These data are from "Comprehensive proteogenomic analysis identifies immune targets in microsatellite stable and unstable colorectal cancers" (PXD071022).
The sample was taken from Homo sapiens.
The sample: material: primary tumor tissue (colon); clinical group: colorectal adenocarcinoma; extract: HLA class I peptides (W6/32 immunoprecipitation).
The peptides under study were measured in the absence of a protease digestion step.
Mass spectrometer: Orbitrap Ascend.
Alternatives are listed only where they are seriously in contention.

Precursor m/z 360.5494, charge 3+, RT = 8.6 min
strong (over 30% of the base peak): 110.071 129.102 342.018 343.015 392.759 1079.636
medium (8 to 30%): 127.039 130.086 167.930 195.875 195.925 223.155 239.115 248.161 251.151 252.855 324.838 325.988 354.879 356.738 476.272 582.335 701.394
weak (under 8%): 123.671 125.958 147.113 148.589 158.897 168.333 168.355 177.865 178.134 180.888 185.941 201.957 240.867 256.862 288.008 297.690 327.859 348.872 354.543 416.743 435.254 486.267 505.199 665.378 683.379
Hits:
1) HLKSKTHTK [99%]
Modifications: none
Mass error: +1.5 ppm
Bond coverage: 5 of 8
Protein: CGG triplet repeat-binding protein 1 (CGGBP1, Q9UFW8)
Position in protein: 61-69
Ions assigned:
110.071 → imm H
129.102 → y(1)-H2O
130.086 → y(1)-NH3
147.113 → y(1)
223.155 → a(2)
248.161 → y(2)
251.151 → b(2)
297.690 → b(5)^2
354.543 → precursor-H2O^3
416.743 → b(7)^2
486.267 → y(4)
683.379 → y(6)-H2O
701.394 → y(6)
1079.636 → precursor